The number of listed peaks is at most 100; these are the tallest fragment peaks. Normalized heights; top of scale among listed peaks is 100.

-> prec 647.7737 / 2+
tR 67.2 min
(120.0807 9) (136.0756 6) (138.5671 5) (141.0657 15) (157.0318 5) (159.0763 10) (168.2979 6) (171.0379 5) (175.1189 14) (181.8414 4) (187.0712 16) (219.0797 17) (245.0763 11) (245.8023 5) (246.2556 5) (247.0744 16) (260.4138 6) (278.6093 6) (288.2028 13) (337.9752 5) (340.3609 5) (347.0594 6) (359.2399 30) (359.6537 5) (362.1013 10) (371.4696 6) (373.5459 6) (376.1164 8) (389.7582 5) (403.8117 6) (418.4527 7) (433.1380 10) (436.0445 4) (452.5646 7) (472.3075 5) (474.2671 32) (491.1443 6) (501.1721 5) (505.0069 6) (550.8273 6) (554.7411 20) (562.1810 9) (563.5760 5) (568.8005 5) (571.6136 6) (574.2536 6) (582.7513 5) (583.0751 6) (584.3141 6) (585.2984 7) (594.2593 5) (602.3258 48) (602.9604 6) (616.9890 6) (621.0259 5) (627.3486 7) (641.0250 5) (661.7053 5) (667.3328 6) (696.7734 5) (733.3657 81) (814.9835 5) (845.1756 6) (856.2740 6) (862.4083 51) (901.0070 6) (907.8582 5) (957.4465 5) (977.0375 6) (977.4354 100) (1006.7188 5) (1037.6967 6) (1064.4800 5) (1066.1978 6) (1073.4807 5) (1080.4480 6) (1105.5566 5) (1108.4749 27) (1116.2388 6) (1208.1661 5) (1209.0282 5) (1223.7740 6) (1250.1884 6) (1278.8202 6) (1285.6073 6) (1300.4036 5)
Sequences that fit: {"ADMDEMQDALR": "99%"}
Error: -0.1 ppm
Bonds covered: 9 of 10
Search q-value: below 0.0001
From protein: Glutaredoxin domain-containing protein (CHLRE_12g513750v5, A0A2K3D3L4)
Residues: 53-63
Species: Chlamydomonas reinhardtii
Precursor neutral mass: 1293.533 Da
Stretches of unproven order: A1-D2
Fragment assignments: 159.0763 a2; 175.1189 y1; 187.0712 b2; 219.0797 internal-DM-CO; 245.0763 internal-DE; 247.0744 internal-DM; 288.2028 y2; 359.2399 y3; 362.1013 internal-DMD; 376.1164 internal-MDE; 433.1380 b4; 474.2671 y4; 491.1443 internal-DMDE; 554.7411 y9²⁺; 562.1810 b5; 584.3141 y5-H2O; 585.2984 y5-NH3; 602.3258 y5; 733.3657 y6; 862.4083 y7; 977.4354 y8; 1108.4749 y9

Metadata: Sample from Chlamydomonas reinhardtii. Sample details: material: soluble secretome of mating gametes; extract: SDS-PAGE gel slice, tryptic digest. Cleavage enzyme: trypsin. Instrument = Orbitrap Fusion.